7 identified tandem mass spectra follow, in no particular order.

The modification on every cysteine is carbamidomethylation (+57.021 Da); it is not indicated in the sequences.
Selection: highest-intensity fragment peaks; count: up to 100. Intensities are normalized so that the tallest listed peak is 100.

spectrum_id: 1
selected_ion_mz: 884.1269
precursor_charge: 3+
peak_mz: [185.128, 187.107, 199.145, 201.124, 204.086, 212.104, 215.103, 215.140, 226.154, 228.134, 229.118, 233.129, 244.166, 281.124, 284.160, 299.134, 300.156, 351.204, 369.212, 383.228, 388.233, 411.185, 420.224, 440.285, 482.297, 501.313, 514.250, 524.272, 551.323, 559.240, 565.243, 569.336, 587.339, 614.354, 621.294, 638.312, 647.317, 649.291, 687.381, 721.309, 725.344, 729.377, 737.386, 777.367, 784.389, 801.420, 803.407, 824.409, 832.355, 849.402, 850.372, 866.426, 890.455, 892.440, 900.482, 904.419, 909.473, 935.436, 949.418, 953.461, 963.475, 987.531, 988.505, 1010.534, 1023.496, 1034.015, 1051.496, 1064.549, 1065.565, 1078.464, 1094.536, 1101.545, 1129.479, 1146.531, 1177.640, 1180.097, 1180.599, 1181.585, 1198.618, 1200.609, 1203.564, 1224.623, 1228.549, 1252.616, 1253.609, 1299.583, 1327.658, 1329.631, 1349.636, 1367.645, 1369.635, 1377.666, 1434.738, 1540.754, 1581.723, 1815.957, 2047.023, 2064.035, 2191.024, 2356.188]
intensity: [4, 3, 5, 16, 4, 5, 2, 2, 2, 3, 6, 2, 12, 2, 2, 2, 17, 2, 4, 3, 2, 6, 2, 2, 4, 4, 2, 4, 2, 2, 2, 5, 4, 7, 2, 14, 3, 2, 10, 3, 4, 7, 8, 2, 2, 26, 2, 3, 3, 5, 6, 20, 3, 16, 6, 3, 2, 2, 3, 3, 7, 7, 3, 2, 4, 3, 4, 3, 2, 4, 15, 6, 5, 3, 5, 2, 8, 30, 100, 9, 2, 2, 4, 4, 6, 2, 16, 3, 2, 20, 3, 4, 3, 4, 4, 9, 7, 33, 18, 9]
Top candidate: VVTSLSPPTDLNVEPNSVNGELNVR
ID confidence: very strong, 99%
PTMs: none; Matched intensity: 53%; Cleavages seen: 13 of 24; Protein match: Fibronectin (fn1b, A2CEW3); Neutral mass: 2649.359 Da
Fragment ions: 187.107 -> SV internal, 199.145 -> b2, 201.124 -> VT internal, 212.104 -> PN internal, 228.134 -> LN internal, 229.118 -> DL internal, 281.124 -> PNS-H2O internal, 299.134 -> PNS internal, 300.156 -> GEL internal, 369.212 -> b4-H2O, 388.233 -> y3, 411.185 -> PPTD internal, 482.297 -> b5-H2O, 501.313 -> y4, 524.272 -> PPTDL internal, 569.336 -> b6-H2O, 587.339 -> b6, 638.312 -> PPTDLN internal, 687.381 -> y6, 784.389 -> y7-NH3, 801.420 -> y7, 900.482 -> y8, 987.531 -> y9, 1101.545 -> y10, 1180.599 -> y11-H2O, 1181.585 -> y11-NH3, 1198.618 -> y11, 1224.623 -> b12, 1327.658 -> y12, 1434.738 -> b14-H2O, 1540.754 -> y14, 2047.023 -> y19-NH3, 2064.035 -> y19

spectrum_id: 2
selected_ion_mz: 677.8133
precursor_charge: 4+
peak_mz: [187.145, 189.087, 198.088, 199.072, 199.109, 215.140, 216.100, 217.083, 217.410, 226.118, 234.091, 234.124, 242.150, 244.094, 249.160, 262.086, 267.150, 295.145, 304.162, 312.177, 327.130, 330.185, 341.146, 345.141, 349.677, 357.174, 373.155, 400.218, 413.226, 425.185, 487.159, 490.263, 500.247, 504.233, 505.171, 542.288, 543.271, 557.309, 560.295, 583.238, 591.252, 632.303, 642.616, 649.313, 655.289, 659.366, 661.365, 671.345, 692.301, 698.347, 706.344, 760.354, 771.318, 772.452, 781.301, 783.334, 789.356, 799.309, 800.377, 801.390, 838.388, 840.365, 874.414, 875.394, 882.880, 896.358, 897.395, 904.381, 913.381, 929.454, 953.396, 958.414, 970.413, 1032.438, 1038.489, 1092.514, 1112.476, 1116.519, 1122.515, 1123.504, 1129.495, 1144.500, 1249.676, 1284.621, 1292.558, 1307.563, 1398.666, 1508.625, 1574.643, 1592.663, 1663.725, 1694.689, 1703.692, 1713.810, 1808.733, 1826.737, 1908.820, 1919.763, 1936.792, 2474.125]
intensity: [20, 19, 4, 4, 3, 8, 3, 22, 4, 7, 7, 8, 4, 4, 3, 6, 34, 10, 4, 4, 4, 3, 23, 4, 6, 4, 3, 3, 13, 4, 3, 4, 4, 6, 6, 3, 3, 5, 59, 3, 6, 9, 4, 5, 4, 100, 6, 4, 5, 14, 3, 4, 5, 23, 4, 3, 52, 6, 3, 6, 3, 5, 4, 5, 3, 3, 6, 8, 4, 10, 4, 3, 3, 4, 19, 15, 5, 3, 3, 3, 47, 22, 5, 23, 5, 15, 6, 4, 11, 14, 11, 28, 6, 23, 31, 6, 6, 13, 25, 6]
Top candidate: SEQSDQHIEHTTDGENQIVFTHR
ID confidence: very strong, 99%
PTMs: none; Matched intensity: 38%; Cleavages seen: 13 of 22; Protein match: Tenascin isoform X1 (tncb, A0AC58JH92); Neutral mass: 2707.224 Da
Fragment ions: 189.087 -> a2, 199.072 -> b2-H2O, 217.083 -> b2, 312.177 -> y2, 327.130 -> b3-H2O, 330.185 -> y5++, 345.141 -> b3, 413.226 -> y3, 542.288 -> y4-H2O, 543.271 -> y4-NH3, 560.295 -> y4, 649.313 -> y11-H2O++, 659.366 -> y5, 772.452 -> y6, 783.334 -> b14++, 874.414 -> y22+++, 896.358 -> b16-NH3++, 1292.558 -> b11, 1398.666 -> y12-H2O, 1508.625 -> b13, 1694.689 -> b15, 1808.733 -> b16, 1919.763 -> b17-NH3, 1936.792 -> b17, 2474.125 -> y21-H2O

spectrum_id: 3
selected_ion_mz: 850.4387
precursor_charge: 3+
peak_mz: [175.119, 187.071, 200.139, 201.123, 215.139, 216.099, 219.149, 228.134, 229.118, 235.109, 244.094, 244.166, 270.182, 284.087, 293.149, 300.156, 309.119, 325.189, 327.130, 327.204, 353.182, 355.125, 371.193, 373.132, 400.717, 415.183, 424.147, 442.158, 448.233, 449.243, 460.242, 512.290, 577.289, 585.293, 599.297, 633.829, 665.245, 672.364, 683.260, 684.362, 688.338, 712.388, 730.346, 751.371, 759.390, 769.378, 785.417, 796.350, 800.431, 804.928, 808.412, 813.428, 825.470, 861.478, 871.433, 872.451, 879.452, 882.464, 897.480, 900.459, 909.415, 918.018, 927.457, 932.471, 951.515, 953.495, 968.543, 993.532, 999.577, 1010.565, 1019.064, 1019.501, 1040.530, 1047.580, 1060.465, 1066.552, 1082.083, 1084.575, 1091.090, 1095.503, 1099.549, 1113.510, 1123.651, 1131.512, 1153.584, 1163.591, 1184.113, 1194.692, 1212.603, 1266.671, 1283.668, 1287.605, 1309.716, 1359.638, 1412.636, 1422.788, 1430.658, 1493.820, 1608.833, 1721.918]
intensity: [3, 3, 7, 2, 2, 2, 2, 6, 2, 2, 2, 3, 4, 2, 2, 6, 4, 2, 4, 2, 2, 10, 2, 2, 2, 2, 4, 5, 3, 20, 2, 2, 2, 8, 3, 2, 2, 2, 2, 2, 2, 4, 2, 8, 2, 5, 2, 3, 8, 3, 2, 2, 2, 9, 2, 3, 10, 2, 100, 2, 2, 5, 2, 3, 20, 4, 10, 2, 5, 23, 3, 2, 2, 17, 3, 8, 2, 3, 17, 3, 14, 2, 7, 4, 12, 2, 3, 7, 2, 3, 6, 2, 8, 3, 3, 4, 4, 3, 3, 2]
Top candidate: [Gln->pyro-Glu]-QQLFNKLEDLAISDGPLVHWSR
ID confidence: very strong, 98%
PTMs: cyclisation to pyroglutamate on the N-terminus; Matched intensity: 16%; Cleavages seen: 10 of 21; Protein match: Alpha-2 macroglobulin-like protein (a2m2e, B8QSI4); Neutral mass: 2548.294 Da
Fragment ions: 175.119 -> y1, 293.149 -> y4++, 325.189 -> a3, 353.182 -> b3, 448.233 -> y3, 577.289 -> y10++, 585.293 -> y4, 633.829 -> y11++, 684.362 -> y5, 951.515 -> y8, 1066.552 -> y9, 1099.549 -> b9, 1153.584 -> y10, 1266.671 -> y11, 1283.668 -> b11

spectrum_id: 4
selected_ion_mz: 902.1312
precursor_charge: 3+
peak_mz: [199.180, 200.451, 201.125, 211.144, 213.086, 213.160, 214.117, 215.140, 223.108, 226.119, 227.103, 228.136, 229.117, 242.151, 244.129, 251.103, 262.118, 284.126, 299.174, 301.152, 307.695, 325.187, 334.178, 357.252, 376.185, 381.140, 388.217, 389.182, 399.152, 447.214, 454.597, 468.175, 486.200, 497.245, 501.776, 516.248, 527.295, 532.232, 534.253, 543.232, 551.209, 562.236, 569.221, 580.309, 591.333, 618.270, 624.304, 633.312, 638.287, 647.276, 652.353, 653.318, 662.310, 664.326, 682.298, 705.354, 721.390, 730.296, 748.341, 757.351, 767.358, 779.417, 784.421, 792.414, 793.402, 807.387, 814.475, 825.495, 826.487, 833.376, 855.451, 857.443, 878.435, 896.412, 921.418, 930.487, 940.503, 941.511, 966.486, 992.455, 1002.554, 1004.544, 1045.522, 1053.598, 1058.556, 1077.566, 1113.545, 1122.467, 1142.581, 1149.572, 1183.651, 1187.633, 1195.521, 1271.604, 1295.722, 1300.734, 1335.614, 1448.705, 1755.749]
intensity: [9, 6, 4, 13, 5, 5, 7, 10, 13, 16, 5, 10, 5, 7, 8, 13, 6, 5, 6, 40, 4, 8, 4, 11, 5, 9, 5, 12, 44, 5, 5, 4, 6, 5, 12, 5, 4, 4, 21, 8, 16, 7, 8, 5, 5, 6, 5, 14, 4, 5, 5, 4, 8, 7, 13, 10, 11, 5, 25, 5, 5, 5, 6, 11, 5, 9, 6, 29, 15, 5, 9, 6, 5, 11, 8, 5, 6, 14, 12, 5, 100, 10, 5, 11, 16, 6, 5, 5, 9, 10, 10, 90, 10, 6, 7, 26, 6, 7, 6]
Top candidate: [Gln->pyro-Glu]-QDATSTIGYIASNVIGQPLAWNFVR
ID confidence: strong, 90%
PTMs: cyclisation to pyroglutamate on the N-terminus; Matched intensity: 36%; Cleavages seen: 7 of 24; Protein match: Aminopeptidase N (anpepa, A0A8N7TCP8); Neutral mass: 2703.372 Da
Fragment ions: 299.174 -> IGQ internal, 301.152 -> SNV internal, 334.178 -> IGY internal, 381.140 -> b4-H2O, 399.152 -> b4, 468.175 -> b5-H2O, 501.776 -> y8++, 569.221 -> b6-H2O, 682.298 -> b7-H2O, 721.390 -> y5, 757.351 -> b8, 792.414 -> y6, 1002.554 -> y8, 1187.633 -> y10, 1300.734 -> y11

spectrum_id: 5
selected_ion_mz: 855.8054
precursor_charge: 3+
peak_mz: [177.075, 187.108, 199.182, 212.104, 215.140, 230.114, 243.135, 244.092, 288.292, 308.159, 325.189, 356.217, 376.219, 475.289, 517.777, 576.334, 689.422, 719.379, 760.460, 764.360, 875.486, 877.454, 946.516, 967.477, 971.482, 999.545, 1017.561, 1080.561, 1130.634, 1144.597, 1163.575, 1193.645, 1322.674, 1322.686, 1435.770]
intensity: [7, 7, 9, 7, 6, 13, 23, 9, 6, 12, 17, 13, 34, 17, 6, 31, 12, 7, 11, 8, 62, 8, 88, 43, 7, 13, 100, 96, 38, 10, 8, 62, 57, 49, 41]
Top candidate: NPLPSIESELLELLAADAITVTQK
ID confidence: very strong, 98%
PTMs: none; Matched intensity: 84%; Cleavages seen: 15 of 23; Protein match: RNA-binding protein NOB1 (nob1, I3ISV3); Neutral mass: 2564.394 Da
Fragment ions: 212.104 -> b2, 215.140 -> IT internal, 230.114 -> TQ internal, 243.135 -> IE internal, 308.159 -> b3-NH3, 325.189 -> b3, 356.217 -> ELL internal, 376.219 -> y3, 475.289 -> y4, 576.334 -> y5, 689.422 -> y6, 760.460 -> y7, 875.486 -> y8, 946.516 -> y9, 967.477 -> b9, 999.545 -> y10-H2O, 1017.561 -> y10, 1080.561 -> b10, 1130.634 -> y11, 1193.645 -> b11, 1322.686 -> b12, 1435.770 -> b13

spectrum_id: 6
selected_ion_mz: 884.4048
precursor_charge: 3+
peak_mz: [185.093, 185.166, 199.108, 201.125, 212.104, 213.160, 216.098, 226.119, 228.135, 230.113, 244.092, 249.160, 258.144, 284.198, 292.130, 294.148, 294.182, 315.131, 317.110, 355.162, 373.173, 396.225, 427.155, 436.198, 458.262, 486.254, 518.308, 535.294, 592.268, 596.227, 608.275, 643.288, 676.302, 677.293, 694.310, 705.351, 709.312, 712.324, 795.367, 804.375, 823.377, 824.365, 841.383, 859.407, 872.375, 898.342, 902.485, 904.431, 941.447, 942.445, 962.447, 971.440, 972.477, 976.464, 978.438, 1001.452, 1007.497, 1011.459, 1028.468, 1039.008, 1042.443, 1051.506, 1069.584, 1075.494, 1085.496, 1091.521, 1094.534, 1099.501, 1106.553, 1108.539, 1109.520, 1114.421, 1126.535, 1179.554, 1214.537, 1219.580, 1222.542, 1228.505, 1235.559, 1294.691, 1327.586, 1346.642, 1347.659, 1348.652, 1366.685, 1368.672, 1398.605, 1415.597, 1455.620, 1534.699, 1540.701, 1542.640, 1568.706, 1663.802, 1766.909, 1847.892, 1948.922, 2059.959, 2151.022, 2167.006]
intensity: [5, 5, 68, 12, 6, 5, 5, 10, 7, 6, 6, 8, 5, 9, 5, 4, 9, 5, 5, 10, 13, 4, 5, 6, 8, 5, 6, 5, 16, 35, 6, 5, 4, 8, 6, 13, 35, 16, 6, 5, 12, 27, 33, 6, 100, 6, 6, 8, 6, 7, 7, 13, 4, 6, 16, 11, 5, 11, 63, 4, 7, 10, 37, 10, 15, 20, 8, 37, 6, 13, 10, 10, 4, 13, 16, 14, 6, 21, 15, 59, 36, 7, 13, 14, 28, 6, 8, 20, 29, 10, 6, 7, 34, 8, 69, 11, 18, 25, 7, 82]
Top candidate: QGEELHFPGIQSNDAGVYICTCR
ID confidence: very strong, 99%
PTMs: only the fixed ones; Matched intensity: 35%; Cleavages seen: 13 of 22; Protein match: Basement membrane-specific heparan sulfate proteoglycan core protein isoform X1 (hspg2, A0A8M9PWV8); Neutral mass: 2650.193 Da
Fragment ions: 228.135 -> AGV internal, 244.092 -> DAG internal, 315.131 -> b3, 317.110 -> SND internal, 355.162 -> y5++, 396.225 -> PGIQ internal, 436.198 -> y3, 596.227 -> y4, 676.302 -> b6-H2O, 677.293 -> b6-NH3, 694.310 -> b6, 709.312 -> y5, 823.377 -> b7-H2O, 824.365 -> b7-NH3, 841.383 -> b7, 872.375 -> y6, 971.440 -> y7, 978.438 -> b9-NH3, 1028.468 -> y8, 1091.521 -> b10-NH3, 1099.501 -> y9, 1108.539 -> b10, 1214.537 -> y10, 1219.580 -> b11-NH3, 1415.597 -> y12, 1534.699 -> b14-H2O

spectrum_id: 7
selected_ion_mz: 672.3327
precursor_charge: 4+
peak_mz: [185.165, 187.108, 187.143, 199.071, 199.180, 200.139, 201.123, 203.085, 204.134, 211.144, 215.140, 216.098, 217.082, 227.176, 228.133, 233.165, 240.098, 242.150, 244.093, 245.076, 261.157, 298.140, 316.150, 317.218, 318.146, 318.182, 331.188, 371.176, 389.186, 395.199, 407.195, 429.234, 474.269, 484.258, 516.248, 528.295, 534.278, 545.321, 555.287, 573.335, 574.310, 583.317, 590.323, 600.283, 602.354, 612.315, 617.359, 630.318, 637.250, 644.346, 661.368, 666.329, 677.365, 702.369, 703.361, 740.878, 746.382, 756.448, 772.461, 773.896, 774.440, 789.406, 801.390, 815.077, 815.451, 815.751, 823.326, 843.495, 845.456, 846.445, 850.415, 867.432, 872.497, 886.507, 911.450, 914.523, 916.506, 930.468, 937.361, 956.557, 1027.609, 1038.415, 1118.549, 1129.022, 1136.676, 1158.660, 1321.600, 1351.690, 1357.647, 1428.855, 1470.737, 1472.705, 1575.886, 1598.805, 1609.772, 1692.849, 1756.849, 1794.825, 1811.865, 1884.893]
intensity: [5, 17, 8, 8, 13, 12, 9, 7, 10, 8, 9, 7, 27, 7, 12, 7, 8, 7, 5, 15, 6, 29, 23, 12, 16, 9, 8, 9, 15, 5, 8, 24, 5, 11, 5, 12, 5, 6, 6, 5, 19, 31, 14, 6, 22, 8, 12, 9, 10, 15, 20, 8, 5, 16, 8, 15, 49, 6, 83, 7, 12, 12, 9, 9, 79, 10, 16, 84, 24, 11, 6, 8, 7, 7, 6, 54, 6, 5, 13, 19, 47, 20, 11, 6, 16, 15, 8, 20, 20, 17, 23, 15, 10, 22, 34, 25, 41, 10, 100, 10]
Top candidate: LGFLNEQQFEEWVRPHDM[Oxidation]LGPK
ID confidence: strong, 85%
Close rivals: other [very weak, 15%]
PTMs: oxidation on M18; Matched intensity: 14%; Cleavages seen: 8 of 21; Protein match: Fumarate hydratase, mitochondrial (fh, Q7SX99); Neutral mass: 2685.302 Da
Fragment ions: 318.182 -> b3, 407.195 -> y7++, 574.310 -> y10-H2O++, 583.317 -> y10++, 740.878 -> y12++, 846.445 -> y8-CH4SO, 930.468 -> b8, 1351.690 -> y11, 1609.772 -> y13, 1692.849 -> y14-CH4SO, 1756.849 -> y14, 1884.893 -> y15

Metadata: Sample from Danio rerio. Protease for the digest: trypsin. Mass spectrometer: Q Exactive HF. Fragments with a clear isotope pattern were recalculated as singly charged ions.